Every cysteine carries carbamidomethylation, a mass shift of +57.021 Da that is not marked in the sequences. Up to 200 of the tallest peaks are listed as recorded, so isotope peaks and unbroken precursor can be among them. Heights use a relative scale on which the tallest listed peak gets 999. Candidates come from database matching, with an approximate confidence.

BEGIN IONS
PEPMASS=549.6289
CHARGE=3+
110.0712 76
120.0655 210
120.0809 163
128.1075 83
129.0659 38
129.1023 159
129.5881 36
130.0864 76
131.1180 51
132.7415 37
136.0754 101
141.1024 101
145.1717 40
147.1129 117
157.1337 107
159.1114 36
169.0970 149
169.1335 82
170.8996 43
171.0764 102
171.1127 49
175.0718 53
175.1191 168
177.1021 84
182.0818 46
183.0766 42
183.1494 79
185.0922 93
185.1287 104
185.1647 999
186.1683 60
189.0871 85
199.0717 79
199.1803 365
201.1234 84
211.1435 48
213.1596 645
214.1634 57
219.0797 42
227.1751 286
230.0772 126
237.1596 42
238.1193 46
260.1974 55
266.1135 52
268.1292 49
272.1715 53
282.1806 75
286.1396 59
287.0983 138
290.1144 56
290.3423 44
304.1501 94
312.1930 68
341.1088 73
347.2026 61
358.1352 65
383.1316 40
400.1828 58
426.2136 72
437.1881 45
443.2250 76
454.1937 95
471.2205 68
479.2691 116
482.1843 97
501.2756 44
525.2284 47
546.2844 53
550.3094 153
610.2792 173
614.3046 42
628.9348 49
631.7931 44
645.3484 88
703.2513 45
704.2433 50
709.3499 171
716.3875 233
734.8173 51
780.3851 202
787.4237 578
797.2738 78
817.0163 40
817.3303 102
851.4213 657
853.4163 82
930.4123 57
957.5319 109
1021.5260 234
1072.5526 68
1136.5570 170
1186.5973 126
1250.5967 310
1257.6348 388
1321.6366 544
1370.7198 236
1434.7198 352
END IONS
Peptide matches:
1. VLIANN[Deamidated]GIAAVKCM[Oxidation]R - strong
PTMs: deamidation on N6 and oxidation on M14
Matched intensity: 56%
Bonds covered: 11 of 14
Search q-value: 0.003
Precursor neutral mass: 1645.865 Da
Order not fixed by the main ion series: V1-L2, G7-I8, C13-M14
Peak identities: 175.1191 y1; 185.1647 a2; 186.1683 a2 M+1; 213.1596 b2; 214.1634 b2 M+1; 286.1396 internal N[Deamidated]GI; 287.0983 internal NN[Deamidated]G; 358.1352 internal ANN[Deamidated]G; 400.1828 internal NN[Deamidated]GI; 426.2136 y7++; 482.1843 y3; 546.2844 y4-CH4SO; 610.2792 y4; 645.3484 y5-CH4SO; 709.3499 y5; 716.3875 y6-CH4SO; 780.3851 y6; 787.4237 y7-CH4SO; 851.4213 y7; 957.5319 y9-CH4SO; 1021.5260 y9; 1072.5526 y10-CH4SO; 1136.5570 y10; 1186.5973 y11-CH4SO; 1250.5967 y11; 1257.6348 y12-CH4SO; 1321.6366 y12; 1370.7198 y13-CH4SO; 1434.7198 y13

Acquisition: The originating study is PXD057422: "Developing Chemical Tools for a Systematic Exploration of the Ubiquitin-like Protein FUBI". This sample is of Homo sapiens origin. The proteins were cleaved with trypsin. Acquired on Orbitrap Exploris 480. The software merged each recognised isotope cluster into one peak at charge 1.